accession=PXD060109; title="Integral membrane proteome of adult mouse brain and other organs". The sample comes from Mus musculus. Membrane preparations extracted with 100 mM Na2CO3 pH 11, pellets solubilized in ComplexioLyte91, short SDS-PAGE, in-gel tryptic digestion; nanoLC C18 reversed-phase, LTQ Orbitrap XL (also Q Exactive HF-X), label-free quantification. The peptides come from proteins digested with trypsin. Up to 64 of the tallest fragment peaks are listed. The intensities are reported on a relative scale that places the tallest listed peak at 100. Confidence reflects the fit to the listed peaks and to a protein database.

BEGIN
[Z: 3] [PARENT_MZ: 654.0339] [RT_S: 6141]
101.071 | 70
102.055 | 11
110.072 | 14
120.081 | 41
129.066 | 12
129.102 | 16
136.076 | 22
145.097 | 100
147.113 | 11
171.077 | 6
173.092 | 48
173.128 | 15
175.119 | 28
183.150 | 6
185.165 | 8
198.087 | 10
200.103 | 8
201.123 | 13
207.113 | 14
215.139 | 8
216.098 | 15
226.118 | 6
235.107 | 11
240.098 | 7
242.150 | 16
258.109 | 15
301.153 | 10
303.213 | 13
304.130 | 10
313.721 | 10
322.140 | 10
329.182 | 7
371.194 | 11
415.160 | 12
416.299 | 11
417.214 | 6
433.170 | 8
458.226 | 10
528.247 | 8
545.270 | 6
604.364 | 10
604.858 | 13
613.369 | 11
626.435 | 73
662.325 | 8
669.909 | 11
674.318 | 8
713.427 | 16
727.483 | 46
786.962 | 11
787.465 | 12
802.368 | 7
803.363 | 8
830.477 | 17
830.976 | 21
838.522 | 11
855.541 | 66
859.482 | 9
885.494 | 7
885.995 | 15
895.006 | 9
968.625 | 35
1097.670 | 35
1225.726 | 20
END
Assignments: 175.119 [y(1) +R], 303.213 [y(2) +K], 416.299 [y(3) +I], 626.435 [y(5) +PI], 313.721 [y(5)++], 727.483 [y(6) +T], 855.541 [y(7) +Q], 968.625 [y(8) +I], 1097.670 [y(9) +E], 1225.726 [y(10) +Q], 613.369 [y(10)++], 669.909 [y(11)++ +L], 713.427 [y(12)++ +S], 786.962 [y(13)++ +F], 830.477 [y(14)++ +S], 173.092 [b(2) +TA], 301.153 [b(3) +Q], 838.522 [y(7)-NH3], 604.364 [y(10)-H2O++], 604.858 [y(10)-NH3++], 885.494 [y(15)-H2O++], 885.995 [y(15)-NH3++], 145.097 [a(2)], 173.128 [int(SL-CO)], 198.087 [int(QS-H2O)], 200.103 [int(AQ)], 201.123 [int(SL)], 207.113 [int(SF-CO)], 216.098 [int(QS)], 235.107 [int(SF)], 240.098 [int(QE-H2O)], 242.150 [int(LQ)], 258.109 [int(QE)], 304.130 [int(SFS-H2O)], 322.140 [int(SFS)], 329.182 [int(SLQ)], 371.194 [int(LQE)], 458.226 [int(SLQE)], 101.071 [Q immonium], 102.055 [E immonium], 120.081 [F immonium], 787.465 [y(13)++ 13C], 830.976 [y(14)++ 13C]
Best candidate: TAQSFSLQEIQTPIIKR (99%)
Modified residues: none
Elemental formula: C87H146N24O27
Monoisotopic mass: 1959.0789 Da
Bonds covered: 14 of 16
Species: Mus musculus
Residues the ladder does not order: T1-A2, P13-I14